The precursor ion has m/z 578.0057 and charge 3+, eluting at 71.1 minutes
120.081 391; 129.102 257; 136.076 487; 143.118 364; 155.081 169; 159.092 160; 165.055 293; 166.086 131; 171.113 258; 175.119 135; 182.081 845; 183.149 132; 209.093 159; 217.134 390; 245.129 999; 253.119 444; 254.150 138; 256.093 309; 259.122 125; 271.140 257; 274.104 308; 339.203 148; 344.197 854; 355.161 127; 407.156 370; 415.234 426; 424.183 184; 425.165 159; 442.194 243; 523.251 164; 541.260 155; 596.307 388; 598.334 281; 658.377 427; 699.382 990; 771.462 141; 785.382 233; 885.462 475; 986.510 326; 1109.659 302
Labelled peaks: 658.377 = y6, 771.462 = y7 +L, 1109.659 = y10 +PIQ, 271.140 = b3 +GVN, 129.102 = a2
Match: GVNVPGVPIQLPAITEK
How sure: 0.90
Mods: none
Formula: C79H134N20O23
Mass error: +1.3 ppm
Backbone bonds with an ion: 4 of 16
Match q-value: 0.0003
Neutral mass: 1730.995 Da

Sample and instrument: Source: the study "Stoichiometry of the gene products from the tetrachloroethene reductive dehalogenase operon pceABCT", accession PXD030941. Proteolysis: trypsin. The spectra were recorded on Orbitrap Exploris 480.